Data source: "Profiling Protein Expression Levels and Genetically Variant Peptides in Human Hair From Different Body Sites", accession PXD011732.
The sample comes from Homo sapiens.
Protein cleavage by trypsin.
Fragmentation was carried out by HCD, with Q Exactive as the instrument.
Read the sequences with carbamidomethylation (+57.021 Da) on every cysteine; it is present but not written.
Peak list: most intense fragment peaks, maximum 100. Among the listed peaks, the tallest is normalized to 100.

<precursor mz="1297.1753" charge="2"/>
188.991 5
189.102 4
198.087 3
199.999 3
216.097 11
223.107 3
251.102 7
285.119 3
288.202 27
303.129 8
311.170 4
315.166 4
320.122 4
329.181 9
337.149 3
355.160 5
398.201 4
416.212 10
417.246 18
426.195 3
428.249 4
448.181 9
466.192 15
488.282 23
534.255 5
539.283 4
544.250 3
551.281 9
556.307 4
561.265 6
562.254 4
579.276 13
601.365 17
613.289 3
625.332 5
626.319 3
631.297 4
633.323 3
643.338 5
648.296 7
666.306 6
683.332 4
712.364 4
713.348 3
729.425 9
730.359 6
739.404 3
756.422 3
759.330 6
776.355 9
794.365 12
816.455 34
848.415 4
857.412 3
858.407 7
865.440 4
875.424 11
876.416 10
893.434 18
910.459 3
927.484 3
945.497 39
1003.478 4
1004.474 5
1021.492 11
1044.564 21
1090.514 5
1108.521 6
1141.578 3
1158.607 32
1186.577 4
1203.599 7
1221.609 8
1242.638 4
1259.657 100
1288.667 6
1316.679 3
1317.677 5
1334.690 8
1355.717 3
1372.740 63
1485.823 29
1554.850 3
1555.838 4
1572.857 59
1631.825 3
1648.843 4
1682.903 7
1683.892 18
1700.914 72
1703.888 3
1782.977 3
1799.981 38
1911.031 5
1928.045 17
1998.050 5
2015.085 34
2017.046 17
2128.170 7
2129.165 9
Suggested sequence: YSSQLSQVQSLITNVESQLAEIR (very high)
Molecular formula: C111H185N31O40 | Precursor mass error: -1.3 ppm | Explained intensity: 87% | Bonds covered: 19 of 22 | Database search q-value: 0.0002 | Precursor neutral mass: 2592.336 Da | Order not fixed by the main ion series: Y1-S2, S3-Q4, I22-R23
Peak assignments:
int(SQ-H2O)	198.09
int(SQ)	216.10
a2	223.11
b2	251.10
int(SSQ-H2O)	285.12
y2	288.20
int(SSQ)	303.13
int(SQL-H2O)	311.17
int(SQV)	315.17
b3-H2O	320.12
int(SQL)	329.18
int(SSQL)	416.21
y3	417.25
int(LSQV)	428.25
b4-H2O	448.18
b4	466.19
y4	488.28
a5	551.28
b5-H2O	561.27
b5-NH3	562.25
b5	579.28
y5	601.37
b6-H2O	648.30
b6	666.31
y6	729.43
b7-H2O	776.36
b7	794.37
y7	816.46
a8	865.44
b8-H2O	875.42
b8-NH3	876.42
b8	893.43
y8-H2O	927.48
y8	945.50
b9-H2O	1003.48
b9-NH3	1004.47
b9	1021.49
y9	1044.56
b10-H2O	1090.51
b10	1108.52
y10-NH3	1141.58
y10	1158.61
b11-H2O	1203.60
b11	1221.61
y11-NH3	1242.64
y11	1259.66
precursor-NH3 2+	1288.67
b12-H2O	1316.68
b12-NH3	1317.68
b12	1334.69
y12-NH3	1355.72
y12	1372.74
y13	1485.82
y14-H2O	1554.85
y14-NH3	1555.84
y14	1572.86
b15-NH3	1631.83
b15	1648.84
y15-H2O	1682.90
y15-NH3	1683.89
y15	1700.91
y16	1799.98
y17	1928.05
y18-NH3	1998.05
y18	2015.09
y19	2128.17
y19 M+1	2129.17